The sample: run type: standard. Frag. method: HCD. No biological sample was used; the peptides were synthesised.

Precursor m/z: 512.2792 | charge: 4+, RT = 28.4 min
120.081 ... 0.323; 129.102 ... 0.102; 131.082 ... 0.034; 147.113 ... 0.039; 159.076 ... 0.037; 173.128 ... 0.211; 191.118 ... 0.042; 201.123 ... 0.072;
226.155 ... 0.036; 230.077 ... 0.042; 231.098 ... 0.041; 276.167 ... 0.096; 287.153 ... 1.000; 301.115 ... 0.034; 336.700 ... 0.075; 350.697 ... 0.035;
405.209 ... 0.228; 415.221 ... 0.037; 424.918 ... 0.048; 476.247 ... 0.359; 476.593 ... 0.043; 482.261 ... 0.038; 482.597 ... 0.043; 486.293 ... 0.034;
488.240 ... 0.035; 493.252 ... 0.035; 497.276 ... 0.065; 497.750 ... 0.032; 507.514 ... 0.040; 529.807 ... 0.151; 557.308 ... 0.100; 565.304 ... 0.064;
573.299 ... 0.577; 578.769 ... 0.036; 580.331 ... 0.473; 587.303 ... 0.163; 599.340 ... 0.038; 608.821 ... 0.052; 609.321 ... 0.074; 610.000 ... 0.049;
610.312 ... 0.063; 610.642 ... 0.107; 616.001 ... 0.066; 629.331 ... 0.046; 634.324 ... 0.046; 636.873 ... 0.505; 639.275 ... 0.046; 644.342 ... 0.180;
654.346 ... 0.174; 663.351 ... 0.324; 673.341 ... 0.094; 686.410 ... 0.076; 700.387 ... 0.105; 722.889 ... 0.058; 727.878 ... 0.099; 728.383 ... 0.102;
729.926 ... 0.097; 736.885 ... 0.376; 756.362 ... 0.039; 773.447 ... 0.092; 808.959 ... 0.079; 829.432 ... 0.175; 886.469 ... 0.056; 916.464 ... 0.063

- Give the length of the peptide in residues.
  Residue count: 19.

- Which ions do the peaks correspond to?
  147.113 (y1+ +K) | 486.293 (y8++) | 529.807 (y9++ +S) | 580.331 (y10++ +T) | 636.873 (y11++ +L) | 424.918 (y11+++) | 686.410 (y12++ +V) | 729.926 (y13++ +S) | 773.447 (y14++ +S) | 808.959 (y15++ +A) | 616.001 (y17+++ +ND) | 201.123 (b2+ +SI) | 736.885 (b14++) | 129.102 (y1-H2O+) | 226.155 (y2-H2O+) | 557.308 (y5-NH3+) | 756.362 (b8-H2O+) | 727.878 (b14-H2O++) | 728.383 (b14-NH3++) | 173.128 (a2+) | 301.115 (internal-NDA)

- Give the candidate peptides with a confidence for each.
  SINDASSVLTSQRISSRPK (99%)